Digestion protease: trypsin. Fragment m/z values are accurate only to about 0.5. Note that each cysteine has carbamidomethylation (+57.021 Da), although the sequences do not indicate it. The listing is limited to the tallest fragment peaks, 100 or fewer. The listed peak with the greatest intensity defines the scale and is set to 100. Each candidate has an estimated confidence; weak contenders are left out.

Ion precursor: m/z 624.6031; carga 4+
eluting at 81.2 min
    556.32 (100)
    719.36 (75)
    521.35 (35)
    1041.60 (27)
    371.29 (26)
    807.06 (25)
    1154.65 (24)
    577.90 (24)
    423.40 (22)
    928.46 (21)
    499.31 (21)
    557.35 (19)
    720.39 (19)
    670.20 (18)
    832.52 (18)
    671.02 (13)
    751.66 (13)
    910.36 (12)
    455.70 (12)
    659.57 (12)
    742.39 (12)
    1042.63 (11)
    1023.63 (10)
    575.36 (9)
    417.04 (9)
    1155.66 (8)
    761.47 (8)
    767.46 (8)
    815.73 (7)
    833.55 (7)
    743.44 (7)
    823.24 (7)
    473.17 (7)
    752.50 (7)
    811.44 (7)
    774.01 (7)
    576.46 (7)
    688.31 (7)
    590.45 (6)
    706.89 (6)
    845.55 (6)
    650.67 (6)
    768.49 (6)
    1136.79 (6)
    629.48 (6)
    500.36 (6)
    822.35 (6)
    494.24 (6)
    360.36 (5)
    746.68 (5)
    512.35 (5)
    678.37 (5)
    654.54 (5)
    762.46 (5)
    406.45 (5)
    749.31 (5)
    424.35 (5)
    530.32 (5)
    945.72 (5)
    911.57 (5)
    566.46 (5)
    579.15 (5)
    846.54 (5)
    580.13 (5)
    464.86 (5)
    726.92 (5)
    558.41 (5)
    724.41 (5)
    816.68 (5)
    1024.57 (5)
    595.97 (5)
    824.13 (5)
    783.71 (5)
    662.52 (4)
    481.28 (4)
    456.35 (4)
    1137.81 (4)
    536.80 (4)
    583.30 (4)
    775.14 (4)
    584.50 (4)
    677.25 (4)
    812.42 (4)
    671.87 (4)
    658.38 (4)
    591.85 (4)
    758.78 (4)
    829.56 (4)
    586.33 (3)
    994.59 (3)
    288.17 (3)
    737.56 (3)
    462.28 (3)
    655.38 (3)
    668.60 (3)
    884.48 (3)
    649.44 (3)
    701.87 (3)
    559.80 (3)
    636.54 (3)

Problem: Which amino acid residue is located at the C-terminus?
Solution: It is arginine (R).

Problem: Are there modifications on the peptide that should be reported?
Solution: No, nothing to report.

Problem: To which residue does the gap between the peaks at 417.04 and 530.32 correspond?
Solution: Spacing 113.28 -> leucine or isoleucine (L/I), residue mass 113.08.

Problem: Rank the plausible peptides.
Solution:
- EALVQLIVQYPPAVEPAFLEIR (99%)

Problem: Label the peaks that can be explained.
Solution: 288.17 (y2), 417.04 (y3), 423.40 (y7^2), 530.32 (y4), 670.20 (y12^2), 742.39 (y13-18^2), 751.66 (y13^2), 767.46 (b7), 845.55 (y7), 910.36 (b17^2), 994.59 (b9)

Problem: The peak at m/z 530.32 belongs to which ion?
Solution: The ion at m/z 530.32 is y4, corresponding to the last 4 residues (LEIR), charge 1+.